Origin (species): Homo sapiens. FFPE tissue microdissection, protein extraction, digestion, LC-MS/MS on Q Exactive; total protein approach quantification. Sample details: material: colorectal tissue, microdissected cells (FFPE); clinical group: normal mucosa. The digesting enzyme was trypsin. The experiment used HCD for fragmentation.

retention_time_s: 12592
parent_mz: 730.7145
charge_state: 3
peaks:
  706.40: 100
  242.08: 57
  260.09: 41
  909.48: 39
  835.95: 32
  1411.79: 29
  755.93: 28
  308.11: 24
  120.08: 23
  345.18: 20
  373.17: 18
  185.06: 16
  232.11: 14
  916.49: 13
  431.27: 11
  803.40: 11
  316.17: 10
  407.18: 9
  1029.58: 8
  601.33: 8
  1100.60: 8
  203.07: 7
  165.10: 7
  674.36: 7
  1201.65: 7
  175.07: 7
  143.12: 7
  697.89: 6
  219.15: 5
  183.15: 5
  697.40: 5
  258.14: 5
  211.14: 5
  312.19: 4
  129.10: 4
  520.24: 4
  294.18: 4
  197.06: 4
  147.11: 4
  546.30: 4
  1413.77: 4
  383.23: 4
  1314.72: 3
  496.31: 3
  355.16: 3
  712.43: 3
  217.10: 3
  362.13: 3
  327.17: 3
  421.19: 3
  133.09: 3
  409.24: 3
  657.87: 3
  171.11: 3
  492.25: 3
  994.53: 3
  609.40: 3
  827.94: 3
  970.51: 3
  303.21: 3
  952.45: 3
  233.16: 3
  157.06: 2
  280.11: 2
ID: DSGLFC(+57.02)VPLTALLEQDQRK
Confidence in the match: secure
PTMs: carbamidomethylation on C6 | Elemental formula: C95H156N26O31S | Calculated mass: 2189.1151 Da | Backbone bonds with an ion: 17 of 18 | Neutral mass: 2189.122 Da | Order taken from the database: D1-S2
Annotated peaks: 147.11 -> y1, 303.21 -> y2, 431.27 -> y3, 546.30 -> y4, 674.36 -> y5, 803.40 -> y6, 916.49 -> y7, 1029.58 -> y8, 1100.60 -> y9, 1201.65 -> y10, 601.33 -> y10^2+, 657.87 -> y11^2+, 1411.79 -> y12, 706.40 -> y12^2+, 755.93 -> y13^2+, 835.95 -> y14^2+, 909.48 -> y15^2+, 994.53 -> y17^2+, 203.07 -> b2, 260.09 -> b3, 373.17 -> b4, 520.24 -> b5, 129.10 -> y1-18, 697.40 -> y12-18^2+, 697.89 -> y12-17^2+, 185.06 -> b2-18, 242.08 -> b3-18, 355.16 -> b4-18, 175.07 -> a2, 345.18 -> a4, 492.25 -> a5, 143.12 -> internal-GL-28, 171.11 -> internal-GL, 183.15 -> internal-PL-28, 211.14 -> internal-PL, 258.14 -> internal-SGL, 280.11 -> internal-FC(+57.02)-28, 294.18 -> internal-PLT-18, 308.11 -> internal-FC(+57.02), 312.19 -> internal-PLT, 383.23 -> internal-PLTA, 407.18 -> internal-FC(+57.02)V, 421.19 -> internal-LFC(+57.02), 496.31 -> internal-PLTAL, 609.40 -> internal-PLTALL, 120.08 -> imm(F)